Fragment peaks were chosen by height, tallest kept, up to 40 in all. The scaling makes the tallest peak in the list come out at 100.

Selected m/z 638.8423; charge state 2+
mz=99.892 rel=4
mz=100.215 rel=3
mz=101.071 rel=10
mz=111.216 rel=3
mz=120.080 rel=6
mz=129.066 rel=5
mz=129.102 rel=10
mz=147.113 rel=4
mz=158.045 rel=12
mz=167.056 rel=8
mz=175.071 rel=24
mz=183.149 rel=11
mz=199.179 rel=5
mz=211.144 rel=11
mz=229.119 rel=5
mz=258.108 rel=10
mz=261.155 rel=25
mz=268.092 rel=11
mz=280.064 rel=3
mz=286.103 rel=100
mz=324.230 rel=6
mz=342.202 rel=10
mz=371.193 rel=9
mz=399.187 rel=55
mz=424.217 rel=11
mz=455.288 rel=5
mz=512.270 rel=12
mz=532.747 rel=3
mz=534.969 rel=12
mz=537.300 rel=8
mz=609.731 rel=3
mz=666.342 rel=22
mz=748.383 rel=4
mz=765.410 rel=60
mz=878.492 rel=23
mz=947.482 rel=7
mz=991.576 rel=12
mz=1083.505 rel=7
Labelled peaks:
147.113,y1
261.155,y2
424.217,y3
537.300,y4
666.342,y5
765.410,y6
878.492,y7
991.576,y8
158.045,b1
286.103,b2
399.187,b3
512.270,b4
129.102,y1-18
748.383,y6-17
268.092,b2-18
258.108,a2
371.193,a3
229.119,int. VE
342.202,int. IVE
455.288,int. LIVE
101.071,immonium Q
Best candidate: [Formyl]-EQLIVELYNK
Posterior probability: 0.90
PTMs: formylation on the N-terminus
Error: -0.8 ppm
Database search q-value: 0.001
From protein: Small ribosomal subunit protein uS4 (rpsD, A5FN16)
Position in protein: 192-201
Species: Flavobacterium johnsoniae
Precursor neutral mass: 1275.670 Da
Order not fixed by the main ion series: none

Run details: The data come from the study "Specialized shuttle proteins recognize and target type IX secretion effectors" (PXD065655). In terms of species, the sample is from Flavobacterium johnsoniae. Cells cross-linked with DSSO, lysed in DDM, anti-GFP agarose pull-down, short SDS-PAGE stacking, in-gel trypsin digest; nanoLC C18 50 cm, Q Exactive Plus, data-dependent top-10 HCD, label-free quantification. Experimental condition: strain: CJ1827 (streptomycin-resistant derivative of ATCC 17061); material: cell lysate; medium: Casitone Yeast Extract (CYE); extract: anti-GFP co-immunoprecipitation after DSSO cross-linking. Proteins were subjected to digestion with trypsin. The mass spectrometer used for acquisition was Q Exactive Plus. Multiply charged fragments may be listed at their singly charged m/z, since the data were charge-deconvoluted.